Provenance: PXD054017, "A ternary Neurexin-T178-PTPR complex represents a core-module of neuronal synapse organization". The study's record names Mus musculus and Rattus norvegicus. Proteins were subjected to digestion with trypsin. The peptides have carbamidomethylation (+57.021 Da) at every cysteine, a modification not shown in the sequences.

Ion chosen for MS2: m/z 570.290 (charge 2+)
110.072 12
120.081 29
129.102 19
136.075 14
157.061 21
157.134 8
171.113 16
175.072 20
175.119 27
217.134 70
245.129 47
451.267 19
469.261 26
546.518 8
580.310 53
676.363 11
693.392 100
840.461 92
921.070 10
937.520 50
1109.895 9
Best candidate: SDPFLELYR, high
PTMs: none
Cleavages seen: 6 of 8
Stretches of unproven order: S1-D2, L7-Y8
Fragment matches: 120.081 imm F | 136.075 imm Y | 175.072 a2 | 175.119 y1 | 217.134 internal PF-CO | 245.129 internal PF | 451.267 y3 | 469.261 y7 2+ | 580.310 y4 | 676.363 y5-NH3 | 693.392 y5 | 840.461 y6 | 937.520 y7